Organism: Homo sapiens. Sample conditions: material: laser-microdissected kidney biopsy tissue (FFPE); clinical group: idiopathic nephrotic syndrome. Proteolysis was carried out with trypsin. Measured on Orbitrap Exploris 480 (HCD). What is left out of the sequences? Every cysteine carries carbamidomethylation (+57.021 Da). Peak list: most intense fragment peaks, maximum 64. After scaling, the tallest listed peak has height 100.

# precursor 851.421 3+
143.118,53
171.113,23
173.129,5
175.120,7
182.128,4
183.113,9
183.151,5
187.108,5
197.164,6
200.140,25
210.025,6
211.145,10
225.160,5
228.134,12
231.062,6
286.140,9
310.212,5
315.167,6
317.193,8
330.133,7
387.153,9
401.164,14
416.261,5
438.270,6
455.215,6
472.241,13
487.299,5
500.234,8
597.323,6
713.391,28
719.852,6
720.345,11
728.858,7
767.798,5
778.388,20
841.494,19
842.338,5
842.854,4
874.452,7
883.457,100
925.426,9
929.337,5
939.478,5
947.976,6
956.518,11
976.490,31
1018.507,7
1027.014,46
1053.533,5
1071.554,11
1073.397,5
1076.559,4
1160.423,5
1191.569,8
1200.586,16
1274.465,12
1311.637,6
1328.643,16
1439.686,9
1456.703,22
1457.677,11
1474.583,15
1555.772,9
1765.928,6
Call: GIDDVTGEPLVQQEDDKPEAVAAR
Estimated confidence: very strong
Mods: none
Backbone bonds with an ion: 19 of 23
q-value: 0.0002
Protein: Adenylate kinase 4, mitochondrial (AK4, P27144)
Location: 147-170
Annotation:
883.457,y16 2+
143.118,a2
1027.014,y19 2+
976.490,y18 2+
713.391,y7
200.140,int. VQ-CO
171.113,b2
1456.703,y13
778.388,y14 2+
841.494,y8
1328.643,y12
1200.586,y11
401.164,b4
472.241,a5
228.134,int. VQ
720.345,y13-NH3 2+
1071.554,y10
956.518,y9
211.145,int. PL
1555.772,y14
1439.686,y13-NH3
286.140,b3
500.234,b5
317.193,y3
1191.569,y22 2+
175.120,y1
1018.507,y19-NH3 2+
728.858,y13 2+
874.452,y16-H2O 2+
1765.928,y16
719.852,y13-H2O 2+
947.976,y17 2+
438.270,int. PLVQ
231.062,int. DD
487.299,y5
310.212,int. PLV
1053.533,y10-H2O
416.261,y4
183.151,int. PL-CO
939.478,y9-NH3
1076.559,y20 2+